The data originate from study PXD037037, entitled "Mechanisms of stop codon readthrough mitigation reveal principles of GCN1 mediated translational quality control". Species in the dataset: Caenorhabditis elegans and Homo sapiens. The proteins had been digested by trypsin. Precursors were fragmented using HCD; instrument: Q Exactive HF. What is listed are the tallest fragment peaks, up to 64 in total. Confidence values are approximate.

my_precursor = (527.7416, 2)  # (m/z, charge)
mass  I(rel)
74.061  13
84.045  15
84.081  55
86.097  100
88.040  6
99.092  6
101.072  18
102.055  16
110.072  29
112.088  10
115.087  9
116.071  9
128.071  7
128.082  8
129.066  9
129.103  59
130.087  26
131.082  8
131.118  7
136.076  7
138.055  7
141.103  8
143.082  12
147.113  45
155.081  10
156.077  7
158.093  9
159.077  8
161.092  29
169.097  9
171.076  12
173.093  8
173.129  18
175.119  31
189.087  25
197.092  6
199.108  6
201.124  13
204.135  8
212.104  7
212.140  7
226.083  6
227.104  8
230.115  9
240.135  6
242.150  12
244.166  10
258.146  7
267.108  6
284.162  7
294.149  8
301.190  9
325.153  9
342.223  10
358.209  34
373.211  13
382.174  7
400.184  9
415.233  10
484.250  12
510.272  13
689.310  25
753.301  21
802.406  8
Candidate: TSISEDQM[+15.9949]K, near certain
Molecular formula: C41H71N11O19S; Theoretical neutral mass: 1053.4648 Da; Error: +3.6 ppm; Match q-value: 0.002; Source protein: Tudor domain-containing protein (ekl-1, Q19731); Taxon: Caenorhabditis elegans; Residues the ladder does not order: T1-S2, S4-Q7
Fragment annotation: 74.06 is a1 | 84.05 is Imm-E-18 | 84.08 is Imm-K-17 | 86.10 is Imm-L/I | 88.04 is Imm-D | 101.07 is Imm-Q | 102.06 is Imm-E | 129.10 is y1-18 | 130.09 is y1-17 | 147.11 is y1 | 161.09 is a2 | 171.08 is b2-18 | 189.09 is b2 | 284.16 is b3-18 | 294.15 is y2 | 358.21 is y3-64 | 689.31 is y6-64 | 753.30 is y6